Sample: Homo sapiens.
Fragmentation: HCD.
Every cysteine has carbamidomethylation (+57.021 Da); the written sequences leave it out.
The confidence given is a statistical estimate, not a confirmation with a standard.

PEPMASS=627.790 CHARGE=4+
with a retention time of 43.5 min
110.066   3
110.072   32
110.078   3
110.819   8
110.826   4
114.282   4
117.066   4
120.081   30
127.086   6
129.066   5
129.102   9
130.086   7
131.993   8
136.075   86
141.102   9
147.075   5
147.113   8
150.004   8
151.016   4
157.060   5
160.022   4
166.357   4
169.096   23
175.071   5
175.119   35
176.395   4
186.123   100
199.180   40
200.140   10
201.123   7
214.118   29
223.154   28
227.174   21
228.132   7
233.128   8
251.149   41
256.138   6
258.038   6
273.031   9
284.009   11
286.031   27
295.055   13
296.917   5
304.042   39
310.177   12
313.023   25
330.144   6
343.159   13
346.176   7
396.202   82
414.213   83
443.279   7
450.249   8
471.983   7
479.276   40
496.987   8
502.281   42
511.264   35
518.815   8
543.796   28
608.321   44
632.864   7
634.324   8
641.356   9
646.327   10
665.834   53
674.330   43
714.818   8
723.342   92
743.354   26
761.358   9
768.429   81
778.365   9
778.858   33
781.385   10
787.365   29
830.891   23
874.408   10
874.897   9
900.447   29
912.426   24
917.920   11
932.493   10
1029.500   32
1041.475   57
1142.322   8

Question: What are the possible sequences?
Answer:
  HIYPYSSSQDDEEWLRPVMR (fairly high, 90%)

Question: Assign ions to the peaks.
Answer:
ion	m/z
y11(2+)	723.342
imm. Y	136.075
b3	414.213
b3-H2O	396.202
y10(2+)	665.834
y9(2+)	608.321
b5	674.330
y4	502.281
b2	251.149
y7(2+)	479.276
y1	175.119
b4	511.264
y12-NH3(2+)	778.858
imm. H	110.072
y12(2+)	787.365
a2	223.154
y8(2+)	543.796
b6-H2O	743.354
y13(2+)	830.891
y15(2+)	917.920
y14(2+)	874.408
b6	761.358
y5-NH3	641.356
y12-H2O(2+)	778.365
b4(2+)	256.138
int(SS-H2O)	157.060
int(SS)	175.071
int(SS-CO)	147.075

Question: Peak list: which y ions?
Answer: y1, y4, y7, y8, y9, y10, y11, y12, y13, y14 and y15.

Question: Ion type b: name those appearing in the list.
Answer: b2, b3, b4, b5 and b6.

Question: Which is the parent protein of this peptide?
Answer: SWI/SNF complex subunit SMARCC1 (SMARCC1, Q92922), residues 205 to 224.

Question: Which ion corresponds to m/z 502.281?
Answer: The annotation at m/z 502.281 is y4, which stands for the last 4 residues (PVMR), charge 1+.